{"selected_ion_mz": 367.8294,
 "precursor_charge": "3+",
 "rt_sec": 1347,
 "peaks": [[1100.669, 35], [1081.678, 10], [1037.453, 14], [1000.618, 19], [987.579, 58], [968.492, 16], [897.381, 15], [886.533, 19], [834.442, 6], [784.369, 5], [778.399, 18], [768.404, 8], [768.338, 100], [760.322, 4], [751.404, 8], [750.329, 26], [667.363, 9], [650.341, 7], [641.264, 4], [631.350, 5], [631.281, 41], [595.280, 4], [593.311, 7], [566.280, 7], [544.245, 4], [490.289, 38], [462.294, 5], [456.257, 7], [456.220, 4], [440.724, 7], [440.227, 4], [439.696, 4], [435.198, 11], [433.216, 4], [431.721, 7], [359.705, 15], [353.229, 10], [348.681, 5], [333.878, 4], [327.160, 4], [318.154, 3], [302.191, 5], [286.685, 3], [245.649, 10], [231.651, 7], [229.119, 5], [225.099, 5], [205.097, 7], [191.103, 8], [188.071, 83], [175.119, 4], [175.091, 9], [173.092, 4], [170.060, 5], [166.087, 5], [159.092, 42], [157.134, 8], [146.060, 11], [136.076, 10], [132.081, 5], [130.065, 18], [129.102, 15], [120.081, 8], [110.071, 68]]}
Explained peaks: 205.10 y1 +W, 225.10 b2 +HS, 191.10 b3++ +R, 566.28 b5 +QG, 327.16 b6++ +S, 768.34 b7 +D, 897.38 b8 +E, 318.15 b6-H2O++, 750.33 b7-H2O, 110.07 imm H, 159.09 imm W
Candidate: HSRQGSDEW
Match probability: 99%
Elemental formula: C45H64N16O17
Bonds covered: 6 of 8
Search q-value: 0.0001
Taxon: Homo sapiens
Measured neutral mass: 1100.466 Da
Order not fixed by the main ion series: H1-S2, Q4-G5

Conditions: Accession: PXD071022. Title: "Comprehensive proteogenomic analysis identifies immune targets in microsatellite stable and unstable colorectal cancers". Taxonomy: Homo sapiens. Prep note: protease digestion skipped. The peptides were measured on Orbitrap Ascend.